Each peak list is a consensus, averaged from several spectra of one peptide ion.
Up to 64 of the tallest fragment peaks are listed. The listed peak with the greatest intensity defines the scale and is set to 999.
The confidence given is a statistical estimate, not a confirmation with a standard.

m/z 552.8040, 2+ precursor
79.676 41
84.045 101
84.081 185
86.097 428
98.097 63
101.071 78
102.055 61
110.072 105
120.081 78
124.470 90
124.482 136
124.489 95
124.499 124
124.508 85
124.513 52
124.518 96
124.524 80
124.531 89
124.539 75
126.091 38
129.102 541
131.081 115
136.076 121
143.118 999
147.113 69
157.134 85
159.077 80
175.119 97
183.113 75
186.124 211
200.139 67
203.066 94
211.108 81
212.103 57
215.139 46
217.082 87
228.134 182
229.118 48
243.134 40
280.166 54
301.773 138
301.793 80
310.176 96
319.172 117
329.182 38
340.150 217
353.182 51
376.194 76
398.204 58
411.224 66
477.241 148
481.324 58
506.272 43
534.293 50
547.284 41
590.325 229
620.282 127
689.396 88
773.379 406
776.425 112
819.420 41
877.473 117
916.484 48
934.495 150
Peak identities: 175.12 -> y1 +R, 319.17 -> y3 +GS, 376.19 -> y4 +G, 477.24 -> y5 +T, 590.33 -> y6 +L, 689.40 -> y7 +V, 776.43 -> y8 +S, 877.47 -> y9 +T, 934.50 -> y10 +G, 228.13 -> b2 +(+57.02)-LG, 329.18 -> b3 +T, 916.48 -> y10-H2O, 398.20 -> b4-H2O, 143.12 -> a1, 200.14 -> a2, 86.10 -> imm(L/I)
Likeliest peptide: (+57.02)-LGTSVLTGGSR
How sure: 99%
Mods: carbamidomethylation on the N-terminus
Elemental formula: C45H81N15O17
Bond coverage: 9 of 10
Organism: Escherichia coli
Order not shown by the fragments: G9-S10

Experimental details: Species of origin: Escherichia coli. MS2 fragmentation method: HCD.